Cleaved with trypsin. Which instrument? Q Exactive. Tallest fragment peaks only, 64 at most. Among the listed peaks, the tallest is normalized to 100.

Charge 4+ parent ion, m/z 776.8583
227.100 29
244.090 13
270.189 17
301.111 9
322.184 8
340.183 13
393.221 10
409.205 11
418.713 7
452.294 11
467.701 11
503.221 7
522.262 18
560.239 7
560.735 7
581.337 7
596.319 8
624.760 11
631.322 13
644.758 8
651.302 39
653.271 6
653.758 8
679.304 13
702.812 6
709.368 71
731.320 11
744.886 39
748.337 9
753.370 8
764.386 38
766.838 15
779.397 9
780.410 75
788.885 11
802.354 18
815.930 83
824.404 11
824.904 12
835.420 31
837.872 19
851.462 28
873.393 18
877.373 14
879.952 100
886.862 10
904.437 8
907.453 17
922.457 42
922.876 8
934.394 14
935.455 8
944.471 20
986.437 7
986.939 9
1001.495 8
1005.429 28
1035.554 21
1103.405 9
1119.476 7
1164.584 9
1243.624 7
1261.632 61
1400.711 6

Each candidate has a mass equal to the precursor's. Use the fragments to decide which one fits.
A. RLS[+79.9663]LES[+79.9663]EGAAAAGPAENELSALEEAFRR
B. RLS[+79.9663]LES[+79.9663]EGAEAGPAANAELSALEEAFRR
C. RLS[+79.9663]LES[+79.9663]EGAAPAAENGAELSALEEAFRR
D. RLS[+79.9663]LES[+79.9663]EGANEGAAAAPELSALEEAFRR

Candidate D: RLS[+79.9663]LES[+79.9663]EGANEGAAAAPELSALEEAFRR.

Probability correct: 0.99
Fragment ions: y17 2+ (879.952), y15 2+ (815.930), y14 2+ (780.410), y12 2+ (709.368), y13 2+ (744.886), internal PE (227.100), b9-H3PO4 (1005.429), y18 2+ (944.471), b2 (270.189), b7-H3PO4 (877.373), b8-H3PO4 (934.394), internal NE (244.090), b5 (679.304), internal PEL (340.183), b4-H3PO4 (452.294), b8-H3PO4 2+ (467.701), b11-H3PO4 2+ (624.760), internal NEG (301.111), b6-H3PO4 (748.337), b9 (1103.405), y10 2+ (596.319), y19 2+ (1001.495), b5-H3PO4 (581.337), b10-H3PO4 (1119.476), b9-H3PO4 2+ (503.221), b10-H3PO4 2+ (560.239), y12-NH3 (1400.711), b12-H3PO4 2+ (653.271)